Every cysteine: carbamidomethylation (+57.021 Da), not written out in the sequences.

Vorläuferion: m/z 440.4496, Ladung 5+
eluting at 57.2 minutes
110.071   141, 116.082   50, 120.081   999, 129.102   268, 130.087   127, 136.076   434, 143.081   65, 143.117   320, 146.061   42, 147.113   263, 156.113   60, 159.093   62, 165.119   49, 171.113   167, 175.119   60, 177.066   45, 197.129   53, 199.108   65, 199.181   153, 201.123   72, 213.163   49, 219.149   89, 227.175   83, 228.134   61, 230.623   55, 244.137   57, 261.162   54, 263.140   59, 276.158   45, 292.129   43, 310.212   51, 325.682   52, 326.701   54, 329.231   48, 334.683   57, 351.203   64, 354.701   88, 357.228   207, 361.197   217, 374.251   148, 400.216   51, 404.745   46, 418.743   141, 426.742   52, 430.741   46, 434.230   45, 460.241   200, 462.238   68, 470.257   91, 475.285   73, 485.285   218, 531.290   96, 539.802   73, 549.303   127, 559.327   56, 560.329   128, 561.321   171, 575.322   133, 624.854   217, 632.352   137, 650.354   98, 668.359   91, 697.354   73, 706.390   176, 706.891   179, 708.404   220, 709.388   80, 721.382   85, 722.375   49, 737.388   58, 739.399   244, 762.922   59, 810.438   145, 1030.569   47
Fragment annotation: y1-H2O 129.102 | y1-NH3 130.087 | immonium Y 136.076 | y1 147.113 | y4++ 230.623 | y2 276.158 | b5++ 326.701 | b7++ 418.743 | y4 460.241 | b8++ 475.285 | b9-NH3++ 531.290 | b9++ 539.802 | b10++ 575.322 | b11++ 624.854 | b12++ 706.390 | b12++ M+1 706.891 | b13++ 762.922
Sequence: RREPLPSLEAVYLITPSEK, probability 0.99
Mods: none
Elemental formula: C99H164N26O30
Precursor error: +0.4 ppm
Intensity explained: 29%
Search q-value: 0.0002
Residues the ladder does not order: R1-L5, P6-S7, I14-T15, P16-S17

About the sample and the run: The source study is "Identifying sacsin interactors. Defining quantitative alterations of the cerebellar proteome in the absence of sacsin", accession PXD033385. Organisms in this study: Homo sapiens and Mus musculus. Recorded for this sample: strain: C57BL/6; material: cerebellum; genotype: wild type; extract: whole tissue lysate (8 M urea); method: Orbitrap Exploris 480. Proteins were cut into peptides with trypsin. Note that fragmentation was by HCD.